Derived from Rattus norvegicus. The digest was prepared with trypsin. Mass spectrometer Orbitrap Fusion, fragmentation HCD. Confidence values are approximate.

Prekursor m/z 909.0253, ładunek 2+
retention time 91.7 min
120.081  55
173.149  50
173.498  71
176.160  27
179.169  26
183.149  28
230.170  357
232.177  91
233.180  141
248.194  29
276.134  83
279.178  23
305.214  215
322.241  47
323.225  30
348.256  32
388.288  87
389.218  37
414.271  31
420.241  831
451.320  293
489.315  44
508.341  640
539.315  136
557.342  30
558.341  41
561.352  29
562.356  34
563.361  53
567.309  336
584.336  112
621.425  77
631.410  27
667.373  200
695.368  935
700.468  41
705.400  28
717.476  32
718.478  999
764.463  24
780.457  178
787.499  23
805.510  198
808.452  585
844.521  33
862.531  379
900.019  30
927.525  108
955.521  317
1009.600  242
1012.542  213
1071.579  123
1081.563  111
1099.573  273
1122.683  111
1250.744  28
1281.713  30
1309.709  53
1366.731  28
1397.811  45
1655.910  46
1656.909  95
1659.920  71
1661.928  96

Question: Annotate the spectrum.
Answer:
m/z 451.32: y1
m/z 508.34: y2
m/z 621.43: y3
m/z 718.48: y4
m/z 805.51: y5
m/z 862.53: y6
m/z 1009.60: y7
m/z 1122.68: y8
m/z 1250.74: y9
m/z 1397.81: y10
m/z 420.24: b1
m/z 567.31: b2
m/z 695.37: b3
m/z 808.45: b4
m/z 955.52: b5
m/z 1012.54: b6
m/z 1099.57: b7
m/z 1309.71: b9
m/z 1366.73: b10
m/z 700.47: y4-H2O
m/z 787.50: y5-H2O
m/z 844.52: y6-H2O
m/z 1081.56: b7-H2O
m/z 539.32: a2
m/z 667.37: a3
m/z 780.46: a4
m/z 927.53: a5
m/z 1071.58: a7
m/z 1281.71: a9
m/z 900.02: precursor-H2O++
m/z 276.13: int FQ
m/z 389.22: int FQL
m/z 120.08: Imm-F
m/z 305.21: cleaved tag

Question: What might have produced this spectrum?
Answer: [TMTpro]-DFQLFGSPLGK[TMTpro] (secure)